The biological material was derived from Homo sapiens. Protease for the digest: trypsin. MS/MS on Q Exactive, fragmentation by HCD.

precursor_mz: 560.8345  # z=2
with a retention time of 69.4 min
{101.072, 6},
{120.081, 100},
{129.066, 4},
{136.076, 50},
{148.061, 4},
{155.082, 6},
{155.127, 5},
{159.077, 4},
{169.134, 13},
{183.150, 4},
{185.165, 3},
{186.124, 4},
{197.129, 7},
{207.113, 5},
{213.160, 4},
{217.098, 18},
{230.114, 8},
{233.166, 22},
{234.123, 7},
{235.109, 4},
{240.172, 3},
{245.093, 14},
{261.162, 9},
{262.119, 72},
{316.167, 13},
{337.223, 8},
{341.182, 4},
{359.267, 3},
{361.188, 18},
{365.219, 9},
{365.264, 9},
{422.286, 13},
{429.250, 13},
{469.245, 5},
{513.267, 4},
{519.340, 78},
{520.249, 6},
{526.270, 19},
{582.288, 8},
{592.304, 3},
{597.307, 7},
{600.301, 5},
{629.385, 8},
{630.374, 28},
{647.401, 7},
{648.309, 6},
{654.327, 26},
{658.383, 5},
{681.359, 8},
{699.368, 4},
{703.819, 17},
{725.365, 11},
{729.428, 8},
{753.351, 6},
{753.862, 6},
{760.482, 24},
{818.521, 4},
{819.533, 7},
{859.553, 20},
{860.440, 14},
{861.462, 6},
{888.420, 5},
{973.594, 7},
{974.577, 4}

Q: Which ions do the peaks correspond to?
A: 101.07 [imm(Q)] | 120.08 [imm(F)] | 155.08 [int(PG)] | 155.13 [y1] | 185.17 [int(VI-CO)] | 213.16 [int(VI)] | 234.12 [a2] | 245.09 [b2-NH3] | 262.12 [b2] | 361.19 [b3] | 365.22 [int(PGPI)] | 365.26 [y3] | 422.29 [y4] | 519.34 [y5] | 630.37 [y6-NH3] | 647.40 [y6] | 760.48 [y7] | 859.55 [y8] | 973.59 [y9]

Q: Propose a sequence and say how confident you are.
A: FNVIQPGPIK[+8.0142] (confidence 99%)

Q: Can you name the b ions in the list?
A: b2 and b3.